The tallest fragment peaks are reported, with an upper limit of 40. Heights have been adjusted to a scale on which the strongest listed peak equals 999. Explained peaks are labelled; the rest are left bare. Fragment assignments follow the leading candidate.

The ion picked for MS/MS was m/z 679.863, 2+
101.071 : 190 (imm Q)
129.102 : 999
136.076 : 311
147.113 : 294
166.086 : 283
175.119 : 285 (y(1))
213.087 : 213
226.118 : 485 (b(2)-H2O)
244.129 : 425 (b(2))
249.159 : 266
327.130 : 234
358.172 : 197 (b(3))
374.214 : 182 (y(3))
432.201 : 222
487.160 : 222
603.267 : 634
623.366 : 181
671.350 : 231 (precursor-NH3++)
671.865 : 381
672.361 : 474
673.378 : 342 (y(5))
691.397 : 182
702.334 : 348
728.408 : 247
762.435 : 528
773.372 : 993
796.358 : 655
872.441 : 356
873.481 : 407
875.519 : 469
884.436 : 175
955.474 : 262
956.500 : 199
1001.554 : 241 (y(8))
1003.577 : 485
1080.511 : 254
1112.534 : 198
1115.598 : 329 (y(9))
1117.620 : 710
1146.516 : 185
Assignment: DKNQSIWIAQR (0.99)
Mods: none
Explained intensity: 20%
Bond coverage: 5 of 10
Order not shown by the fragments: D1-K2, Q4-I6, W7-I8, A9-Q10

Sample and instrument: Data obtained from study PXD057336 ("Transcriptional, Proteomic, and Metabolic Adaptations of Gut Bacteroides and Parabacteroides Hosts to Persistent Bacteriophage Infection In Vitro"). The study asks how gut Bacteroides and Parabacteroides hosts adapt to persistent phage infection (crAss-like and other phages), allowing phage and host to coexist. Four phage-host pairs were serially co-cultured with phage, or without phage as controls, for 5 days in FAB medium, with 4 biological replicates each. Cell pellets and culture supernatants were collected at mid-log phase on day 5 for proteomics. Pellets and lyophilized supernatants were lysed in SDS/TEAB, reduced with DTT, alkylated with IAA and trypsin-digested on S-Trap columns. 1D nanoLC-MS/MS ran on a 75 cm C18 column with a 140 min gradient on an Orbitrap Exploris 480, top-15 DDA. Protease used: trypsin. Precursors were fragmented using HCD; instrument: Orbitrap Exploris 480.